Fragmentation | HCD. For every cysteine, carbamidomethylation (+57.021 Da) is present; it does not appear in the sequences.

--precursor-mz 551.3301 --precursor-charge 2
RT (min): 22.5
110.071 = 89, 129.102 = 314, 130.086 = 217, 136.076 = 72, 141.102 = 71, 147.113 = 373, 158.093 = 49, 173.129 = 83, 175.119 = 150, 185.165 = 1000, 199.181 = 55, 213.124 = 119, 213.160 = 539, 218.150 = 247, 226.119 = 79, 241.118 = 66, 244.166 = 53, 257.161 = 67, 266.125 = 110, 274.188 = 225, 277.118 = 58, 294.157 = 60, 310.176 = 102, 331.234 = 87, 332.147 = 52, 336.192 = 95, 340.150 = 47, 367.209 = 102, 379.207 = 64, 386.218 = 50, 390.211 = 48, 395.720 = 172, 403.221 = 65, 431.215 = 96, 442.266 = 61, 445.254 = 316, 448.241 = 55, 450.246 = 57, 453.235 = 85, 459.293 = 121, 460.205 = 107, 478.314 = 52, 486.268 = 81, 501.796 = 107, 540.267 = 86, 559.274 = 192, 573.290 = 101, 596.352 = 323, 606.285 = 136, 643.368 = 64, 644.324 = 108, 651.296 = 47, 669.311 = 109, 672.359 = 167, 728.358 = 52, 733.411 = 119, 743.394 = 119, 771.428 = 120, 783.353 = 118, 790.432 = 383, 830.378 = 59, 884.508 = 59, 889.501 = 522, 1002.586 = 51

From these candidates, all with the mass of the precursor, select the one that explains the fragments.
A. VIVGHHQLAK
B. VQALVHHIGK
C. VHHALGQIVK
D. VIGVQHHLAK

A, that is, VIVGHHQLAK. The number of matched b and y ions is 18 for A, 3 for B, 4 for C and 13 for D.

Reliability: 99%
Peak annotations:
110.071 → imm H
129.102 → y1-H2O
130.086 → y1-NH3
147.113 → y1
185.165 → a2
213.160 → b2
218.150 → y2
266.125 → HQ internal
294.157 → VGH internal
331.234 → y3
332.147 → GHH internal
367.209 → y6^2
379.207 → HQL internal
386.218 → b7^2
395.720 → y7^2
431.215 → VGHH internal
442.266 → y4-NH3
445.254 → y8^2
450.246 → HQLA internal
459.293 → y4
460.205 → GHHQ internal
501.796 → y9^2
596.352 → y5
643.368 → b6
733.411 → y6
771.428 → b7
790.432 → y7
884.508 → b8
889.501 → y8
1002.586 → y9